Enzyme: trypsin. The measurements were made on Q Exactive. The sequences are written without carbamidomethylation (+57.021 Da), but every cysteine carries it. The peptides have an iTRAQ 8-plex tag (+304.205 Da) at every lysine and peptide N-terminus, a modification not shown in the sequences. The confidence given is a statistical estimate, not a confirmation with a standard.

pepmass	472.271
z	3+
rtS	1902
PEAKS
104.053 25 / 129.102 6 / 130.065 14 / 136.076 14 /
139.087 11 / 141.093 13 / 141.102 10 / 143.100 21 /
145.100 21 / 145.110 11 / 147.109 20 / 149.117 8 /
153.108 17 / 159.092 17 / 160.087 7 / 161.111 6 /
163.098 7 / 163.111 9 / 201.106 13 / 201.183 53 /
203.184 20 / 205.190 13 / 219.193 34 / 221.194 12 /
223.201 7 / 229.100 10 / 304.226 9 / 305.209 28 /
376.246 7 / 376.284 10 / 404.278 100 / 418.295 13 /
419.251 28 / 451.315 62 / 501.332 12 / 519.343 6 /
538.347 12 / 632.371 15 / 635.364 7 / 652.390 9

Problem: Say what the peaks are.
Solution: 104.053 [immonium M] | 305.209 [intact tag] | 376.284 [a1] | 404.278 [b1] | 451.315 [y1] | 501.332 [b2] | 538.347 [y2] | 632.371 [b3] | 635.364 [y3-NH3] | 652.390 [y3]

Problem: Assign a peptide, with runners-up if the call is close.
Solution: VPMMNSK
P(correct): 0.99

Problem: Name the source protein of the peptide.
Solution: Plasma protease C1 inhibitor (SERPING1, P05155), residues 322 to 328.

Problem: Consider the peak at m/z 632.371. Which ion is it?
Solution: Peak m/z 632.371 -> b3: the first 3 residues (VPM), charge 1+.